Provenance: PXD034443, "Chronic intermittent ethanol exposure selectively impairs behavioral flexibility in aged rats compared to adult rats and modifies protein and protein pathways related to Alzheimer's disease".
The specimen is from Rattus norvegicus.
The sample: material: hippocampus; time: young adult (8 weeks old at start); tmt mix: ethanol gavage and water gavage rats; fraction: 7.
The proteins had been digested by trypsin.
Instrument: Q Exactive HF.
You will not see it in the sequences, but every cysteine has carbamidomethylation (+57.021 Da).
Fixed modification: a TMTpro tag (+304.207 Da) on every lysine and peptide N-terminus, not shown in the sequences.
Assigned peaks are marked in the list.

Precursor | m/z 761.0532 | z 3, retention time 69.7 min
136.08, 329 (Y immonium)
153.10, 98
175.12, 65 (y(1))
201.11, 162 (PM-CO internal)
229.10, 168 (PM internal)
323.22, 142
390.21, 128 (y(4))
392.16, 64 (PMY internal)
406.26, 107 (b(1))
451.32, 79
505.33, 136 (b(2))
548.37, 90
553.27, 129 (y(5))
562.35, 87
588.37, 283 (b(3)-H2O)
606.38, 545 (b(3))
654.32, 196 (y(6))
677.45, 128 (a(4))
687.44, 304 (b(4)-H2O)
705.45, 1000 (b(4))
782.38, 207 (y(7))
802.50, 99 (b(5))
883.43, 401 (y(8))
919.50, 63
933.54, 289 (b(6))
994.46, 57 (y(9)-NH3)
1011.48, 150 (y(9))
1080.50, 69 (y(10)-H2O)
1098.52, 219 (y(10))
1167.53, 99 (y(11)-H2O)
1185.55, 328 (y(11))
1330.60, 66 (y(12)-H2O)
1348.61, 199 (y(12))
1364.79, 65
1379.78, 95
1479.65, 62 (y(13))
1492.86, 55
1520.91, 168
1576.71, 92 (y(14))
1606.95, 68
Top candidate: TVTVPMYSSQTQTYGASR - 99%
Molecular formula: C92[13C]7H158N24[15N]2O33S
Calculated monoisotopic mass: 2280.1381 Da
Intensity explained: 86%
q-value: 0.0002
Organism: Rattus norvegicus